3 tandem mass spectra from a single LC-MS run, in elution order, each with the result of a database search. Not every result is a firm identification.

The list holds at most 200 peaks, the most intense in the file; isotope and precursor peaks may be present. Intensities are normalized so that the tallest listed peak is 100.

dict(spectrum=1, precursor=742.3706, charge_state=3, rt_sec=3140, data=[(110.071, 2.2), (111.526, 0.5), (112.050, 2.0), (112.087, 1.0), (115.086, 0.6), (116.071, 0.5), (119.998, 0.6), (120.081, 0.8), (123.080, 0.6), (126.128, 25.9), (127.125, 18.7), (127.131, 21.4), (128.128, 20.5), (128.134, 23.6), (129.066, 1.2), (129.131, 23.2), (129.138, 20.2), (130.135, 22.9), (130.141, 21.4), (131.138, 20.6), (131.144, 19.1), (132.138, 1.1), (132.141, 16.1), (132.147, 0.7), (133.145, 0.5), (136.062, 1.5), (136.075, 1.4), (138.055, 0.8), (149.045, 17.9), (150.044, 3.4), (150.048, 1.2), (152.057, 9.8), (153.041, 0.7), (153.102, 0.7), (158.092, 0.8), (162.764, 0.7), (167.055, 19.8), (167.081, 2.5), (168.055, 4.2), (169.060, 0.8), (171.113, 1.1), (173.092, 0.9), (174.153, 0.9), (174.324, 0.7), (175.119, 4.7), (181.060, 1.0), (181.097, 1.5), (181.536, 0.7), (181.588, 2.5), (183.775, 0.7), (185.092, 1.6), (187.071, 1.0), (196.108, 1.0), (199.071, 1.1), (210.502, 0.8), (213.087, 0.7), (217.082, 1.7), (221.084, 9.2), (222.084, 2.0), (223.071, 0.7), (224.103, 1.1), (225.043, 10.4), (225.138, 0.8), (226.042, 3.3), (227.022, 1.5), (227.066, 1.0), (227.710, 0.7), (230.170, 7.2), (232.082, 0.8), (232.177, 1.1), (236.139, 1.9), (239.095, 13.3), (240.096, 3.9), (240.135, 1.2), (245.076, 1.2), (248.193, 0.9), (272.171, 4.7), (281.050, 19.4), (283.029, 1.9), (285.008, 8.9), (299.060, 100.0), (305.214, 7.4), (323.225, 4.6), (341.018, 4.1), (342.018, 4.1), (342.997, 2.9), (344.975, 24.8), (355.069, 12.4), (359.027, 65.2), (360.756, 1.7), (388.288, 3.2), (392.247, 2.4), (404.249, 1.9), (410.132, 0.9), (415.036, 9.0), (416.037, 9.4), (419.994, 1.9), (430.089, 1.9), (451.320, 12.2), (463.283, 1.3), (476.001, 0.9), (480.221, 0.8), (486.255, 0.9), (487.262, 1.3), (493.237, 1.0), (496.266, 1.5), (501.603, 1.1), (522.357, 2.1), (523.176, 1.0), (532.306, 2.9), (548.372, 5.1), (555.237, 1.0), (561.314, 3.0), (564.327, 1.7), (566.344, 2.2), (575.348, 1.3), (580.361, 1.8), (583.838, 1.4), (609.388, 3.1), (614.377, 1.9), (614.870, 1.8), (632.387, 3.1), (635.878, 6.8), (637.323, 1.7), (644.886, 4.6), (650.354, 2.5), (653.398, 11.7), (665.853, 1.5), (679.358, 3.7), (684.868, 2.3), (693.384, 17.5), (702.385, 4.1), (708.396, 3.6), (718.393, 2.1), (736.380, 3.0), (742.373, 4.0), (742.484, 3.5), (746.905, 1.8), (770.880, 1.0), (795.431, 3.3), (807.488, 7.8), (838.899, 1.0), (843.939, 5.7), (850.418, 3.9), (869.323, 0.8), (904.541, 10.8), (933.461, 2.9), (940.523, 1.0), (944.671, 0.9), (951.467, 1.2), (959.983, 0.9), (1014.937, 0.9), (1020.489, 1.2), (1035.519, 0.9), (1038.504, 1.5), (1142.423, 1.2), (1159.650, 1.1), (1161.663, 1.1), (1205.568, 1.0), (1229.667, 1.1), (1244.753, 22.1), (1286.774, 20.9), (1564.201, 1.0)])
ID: [TMTpro]-SATDGNTSTT[Phospho]PPTSAK[TMTpro] isolated at M+1
ID confidence: 65%
Other possibilities: [TMTpro]-SATDGNTST[Phospho]TPPTSAK[TMTpro] isolated at M+1 [20%]
Protein: Cullin-4B (Cul4b, A2A432)
Location: 97-112
Assigned peaks for the first candidate:
mz,ion
451.320,y1
522.357,y2
609.388,y3
807.488,y5
404.249,y5 2+
904.541,y6
637.323,y9 2+
392.247,b1
463.283,b2
564.327,b3
679.358,b4
736.380,b5
850.418,b6
951.467,b7
1038.504,b8
933.461,b7-H2O
1020.489,b8-H2O
305.214,intact tag
126.128,reporter ion
127.125,reporter ion
127.131,reporter ion
128.128,reporter ion
128.134,reporter ion
129.131,reporter ion
129.138,reporter ion
130.135,reporter ion
130.141,reporter ion
131.138,reporter ion
131.144,reporter ion
132.138,reporter ion
132.141,reporter ion
132.147,reporter ion
133.145,reporter ion

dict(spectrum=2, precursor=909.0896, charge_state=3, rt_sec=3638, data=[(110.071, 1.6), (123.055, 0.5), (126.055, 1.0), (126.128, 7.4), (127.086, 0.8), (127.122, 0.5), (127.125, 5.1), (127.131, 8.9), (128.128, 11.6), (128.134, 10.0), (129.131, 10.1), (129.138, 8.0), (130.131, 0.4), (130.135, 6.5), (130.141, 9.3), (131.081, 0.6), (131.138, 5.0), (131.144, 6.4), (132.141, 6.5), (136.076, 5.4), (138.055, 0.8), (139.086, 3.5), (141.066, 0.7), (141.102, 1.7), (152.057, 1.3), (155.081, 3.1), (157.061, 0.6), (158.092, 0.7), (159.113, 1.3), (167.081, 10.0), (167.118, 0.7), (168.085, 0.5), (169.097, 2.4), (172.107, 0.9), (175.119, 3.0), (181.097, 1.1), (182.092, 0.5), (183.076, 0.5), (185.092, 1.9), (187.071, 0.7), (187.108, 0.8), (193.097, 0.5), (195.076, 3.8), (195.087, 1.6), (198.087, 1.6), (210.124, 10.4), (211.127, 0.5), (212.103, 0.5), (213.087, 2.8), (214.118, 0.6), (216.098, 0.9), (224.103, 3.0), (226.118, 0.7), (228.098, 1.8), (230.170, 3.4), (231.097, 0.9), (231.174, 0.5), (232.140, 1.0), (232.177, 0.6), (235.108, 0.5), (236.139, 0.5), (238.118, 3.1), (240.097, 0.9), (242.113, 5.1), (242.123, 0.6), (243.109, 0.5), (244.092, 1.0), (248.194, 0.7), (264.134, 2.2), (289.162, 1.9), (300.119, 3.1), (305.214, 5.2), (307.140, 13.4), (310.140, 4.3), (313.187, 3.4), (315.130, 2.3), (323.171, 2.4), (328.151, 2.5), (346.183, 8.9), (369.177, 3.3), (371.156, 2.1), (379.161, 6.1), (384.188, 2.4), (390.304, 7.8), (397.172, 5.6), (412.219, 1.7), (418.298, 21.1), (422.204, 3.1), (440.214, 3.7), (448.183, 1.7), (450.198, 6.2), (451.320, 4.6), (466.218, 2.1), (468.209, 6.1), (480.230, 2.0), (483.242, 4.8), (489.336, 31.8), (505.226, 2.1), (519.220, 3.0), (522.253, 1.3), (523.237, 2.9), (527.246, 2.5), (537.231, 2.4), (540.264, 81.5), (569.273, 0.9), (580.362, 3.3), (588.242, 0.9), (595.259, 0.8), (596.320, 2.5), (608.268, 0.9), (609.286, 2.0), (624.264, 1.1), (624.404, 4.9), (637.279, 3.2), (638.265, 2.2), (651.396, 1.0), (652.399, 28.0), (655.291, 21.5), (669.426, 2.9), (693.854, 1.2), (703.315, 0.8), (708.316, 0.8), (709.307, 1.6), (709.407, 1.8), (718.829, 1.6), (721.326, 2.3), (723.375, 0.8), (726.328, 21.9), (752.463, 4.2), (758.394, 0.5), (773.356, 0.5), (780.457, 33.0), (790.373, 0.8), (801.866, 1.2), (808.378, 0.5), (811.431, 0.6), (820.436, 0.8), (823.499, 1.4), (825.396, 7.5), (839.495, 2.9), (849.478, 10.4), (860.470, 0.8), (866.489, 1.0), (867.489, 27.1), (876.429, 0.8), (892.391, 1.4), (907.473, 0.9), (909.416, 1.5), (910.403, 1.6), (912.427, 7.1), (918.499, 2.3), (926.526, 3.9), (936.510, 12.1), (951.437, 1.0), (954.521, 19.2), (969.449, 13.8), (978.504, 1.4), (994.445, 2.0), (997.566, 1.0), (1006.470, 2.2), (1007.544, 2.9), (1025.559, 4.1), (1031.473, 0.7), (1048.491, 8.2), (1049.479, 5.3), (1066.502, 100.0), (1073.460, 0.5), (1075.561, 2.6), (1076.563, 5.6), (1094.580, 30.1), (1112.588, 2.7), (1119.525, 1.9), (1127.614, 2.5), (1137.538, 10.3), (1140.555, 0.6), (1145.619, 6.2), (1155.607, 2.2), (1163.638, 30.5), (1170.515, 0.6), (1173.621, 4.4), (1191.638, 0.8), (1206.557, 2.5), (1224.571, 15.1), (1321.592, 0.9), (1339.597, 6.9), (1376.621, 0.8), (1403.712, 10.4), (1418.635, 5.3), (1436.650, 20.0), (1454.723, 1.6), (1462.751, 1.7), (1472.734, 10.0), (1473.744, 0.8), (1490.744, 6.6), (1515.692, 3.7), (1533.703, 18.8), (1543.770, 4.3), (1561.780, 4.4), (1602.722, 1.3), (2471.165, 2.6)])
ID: [TMTpro]-IAYQSSASPPDS[Phospho]APGSVAN[Deamidated]GHGGGR
ID confidence: 90%
Calculated monoisotopic mass: 2724.2465 Da
Protein: Ubiquitin-associated protein 2 (Ubap2, Q91VX2)
Location: 627-651
Assigned peaks:
mz,ion
175.119,y1
232.140,y2
289.162,y3
346.183,y4
483.242,y5
242.123,y5 2+
540.264,y6
655.291,y7
328.151,y7 2+
726.328,y8
825.396,y9
912.427,y10
969.449,y11
1066.502,y12
1137.538,y13
569.273,y13 2+
418.298,b1
489.336,b2
652.399,b3
780.457,b4
867.489,b5
954.521,b6
1025.559,b7
1112.588,b8
158.092,y1-NH3
466.218,y5-NH3
523.237,y6-NH3
638.265,y7-NH3
709.307,y8-NH3
951.437,y11-H2O
1048.491,y12-H2O
1049.479,y12-NH3
1119.525,y13-H2O
1206.557,y14-H3PO4
1321.592,y15-H3PO4
1418.635,y16-H3PO4
1515.692,y17-H3PO4
1602.722,y18-H3PO4
801.866,y18-H3PO4 2+
849.478,b5-H2O
936.510,b6-H2O
1007.544,b7-H2O
1094.580,b8-H2O
1191.638,b9-H2O
1403.712,b11-H2O
1490.744,b12-H3PO4
1561.780,b13-H3PO4
390.304,a1
624.404,a3
752.463,a4
839.495,a5
926.526,a6
997.566,a7
876.429,precursor-H3PO4 3+
127.086,internal PG-CO
141.102,internal AP-CO
155.081,internal PG
159.113,internal SV-CO
167.081,internal SP-H2O
169.097,internal AP
185.092,internal SP
187.071,internal AN[Deamidated]
187.108,internal SV
195.087,internal GH
198.087,internal QS-H2O
213.087,internal PD
216.098,internal QS
224.103,internal PGS-H2O
226.118,internal APG
235.108,internal AY
242.113,internal PGS
244.092,internal AN[Deamidated]G
310.140,internal PPD
379.161,internal YQS
397.172,internal SPPD
412.219,internal PGSVA
450.198,internal AYQS
527.246,internal PGSVAN[Deamidated]
110.071,immonium H
136.076,immonium Y
305.214,intact tag
126.128,reporter ion
127.122,reporter ion
127.125,reporter ion
127.131,reporter ion
128.128,reporter ion
128.134,reporter ion
129.131,reporter ion
129.138,reporter ion
130.131,reporter ion
130.135,reporter ion
130.141,reporter ion
131.138,reporter ion
131.144,reporter ion
132.141,reporter ion
168.085,internal SP-H2O iso1

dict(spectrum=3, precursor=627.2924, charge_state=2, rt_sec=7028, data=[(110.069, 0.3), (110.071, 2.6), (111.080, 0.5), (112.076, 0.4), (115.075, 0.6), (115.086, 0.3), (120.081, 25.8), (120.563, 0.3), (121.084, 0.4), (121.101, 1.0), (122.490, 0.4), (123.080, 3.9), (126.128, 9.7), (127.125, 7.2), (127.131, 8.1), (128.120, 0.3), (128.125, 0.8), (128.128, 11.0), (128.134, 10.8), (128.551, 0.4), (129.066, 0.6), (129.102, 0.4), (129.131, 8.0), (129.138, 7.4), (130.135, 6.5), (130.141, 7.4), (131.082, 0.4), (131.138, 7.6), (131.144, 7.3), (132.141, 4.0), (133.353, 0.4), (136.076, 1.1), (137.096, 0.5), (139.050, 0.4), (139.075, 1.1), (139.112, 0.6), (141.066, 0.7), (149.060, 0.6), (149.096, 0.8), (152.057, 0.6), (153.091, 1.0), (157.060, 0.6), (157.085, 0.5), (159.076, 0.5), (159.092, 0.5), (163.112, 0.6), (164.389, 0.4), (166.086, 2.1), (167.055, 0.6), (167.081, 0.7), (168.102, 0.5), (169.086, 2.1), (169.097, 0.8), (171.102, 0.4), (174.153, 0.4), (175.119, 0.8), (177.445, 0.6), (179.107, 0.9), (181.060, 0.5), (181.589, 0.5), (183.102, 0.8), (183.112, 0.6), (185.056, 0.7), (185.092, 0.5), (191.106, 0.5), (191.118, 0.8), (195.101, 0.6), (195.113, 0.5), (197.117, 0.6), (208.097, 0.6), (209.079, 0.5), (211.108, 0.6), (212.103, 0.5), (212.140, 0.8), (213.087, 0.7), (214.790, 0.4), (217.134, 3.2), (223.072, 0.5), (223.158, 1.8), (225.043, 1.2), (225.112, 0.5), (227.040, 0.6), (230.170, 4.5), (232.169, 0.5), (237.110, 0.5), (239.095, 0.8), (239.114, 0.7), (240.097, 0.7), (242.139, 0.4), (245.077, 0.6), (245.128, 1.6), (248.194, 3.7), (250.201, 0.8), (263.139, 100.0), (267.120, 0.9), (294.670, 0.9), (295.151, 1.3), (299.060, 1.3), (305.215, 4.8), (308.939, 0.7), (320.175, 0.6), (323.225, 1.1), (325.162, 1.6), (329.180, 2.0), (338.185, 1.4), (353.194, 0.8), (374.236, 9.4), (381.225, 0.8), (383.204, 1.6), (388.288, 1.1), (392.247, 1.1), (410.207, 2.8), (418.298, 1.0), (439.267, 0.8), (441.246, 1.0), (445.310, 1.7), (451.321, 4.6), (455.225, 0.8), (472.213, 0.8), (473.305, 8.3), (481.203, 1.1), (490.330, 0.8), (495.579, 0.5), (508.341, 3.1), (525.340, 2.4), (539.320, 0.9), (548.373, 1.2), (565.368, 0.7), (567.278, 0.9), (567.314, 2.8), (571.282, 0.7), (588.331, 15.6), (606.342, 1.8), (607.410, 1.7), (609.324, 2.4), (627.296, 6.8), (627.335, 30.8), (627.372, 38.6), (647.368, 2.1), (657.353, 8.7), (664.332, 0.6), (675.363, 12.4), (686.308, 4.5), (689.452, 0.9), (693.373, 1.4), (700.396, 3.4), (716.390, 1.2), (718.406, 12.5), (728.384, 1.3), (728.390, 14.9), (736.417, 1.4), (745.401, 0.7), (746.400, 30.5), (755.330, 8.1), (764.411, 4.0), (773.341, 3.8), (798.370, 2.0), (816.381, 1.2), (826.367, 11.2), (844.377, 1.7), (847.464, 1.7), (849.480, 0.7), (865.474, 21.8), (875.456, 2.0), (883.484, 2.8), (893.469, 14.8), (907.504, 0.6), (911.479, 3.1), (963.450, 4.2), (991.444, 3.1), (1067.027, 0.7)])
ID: [TMTpro]-S[Phospho]VDSAFPF
ID confidence: 99%
Calculated monoisotopic mass: 1252.5702 Da
Protein: Cingulin-like protein 1 (Cgnl1, Q6AW69)
Location: 389-396
Specificity: one end was not made by the enzyme
Assigned peaks:
mz,ion
166.086,y1
263.139,y2
410.207,y3
472.213,b1
571.282,b2
686.308,b3
773.341,b4
844.377,b5
991.444,b6
245.128,y2-H2O
473.305,b2-H3PO4
588.331,b3-H3PO4
675.363,b4-H3PO4
755.330,b4-H2O
746.400,b5-H3PO4
826.367,b5-H2O
893.469,b6-H3PO4
816.381,a5
963.450,a6
627.296,precursor 2+
131.082,internal SA-CO
141.066,internal SA-H2O
159.076,internal SA
120.081,immonium F
305.215,intact tag
126.128,reporter ion
127.125,reporter ion
127.131,reporter ion
128.125,reporter ion
128.128,reporter ion
128.134,reporter ion
129.131,reporter ion
129.138,reporter ion
130.135,reporter ion
130.141,reporter ion
131.138,reporter ion
131.144,reporter ion
132.141,reporter ion
121.084,immonium F iso1

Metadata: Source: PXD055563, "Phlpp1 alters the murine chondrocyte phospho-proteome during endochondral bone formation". The sample was prepared from Mus musculus. The sample: material: chondrocytes; extract: phosphopeptide enriched (Fe-NTA); fraction: 05. The proteins were cleaved with trypsin. Acquired on Orbitrap Fusion Lumos.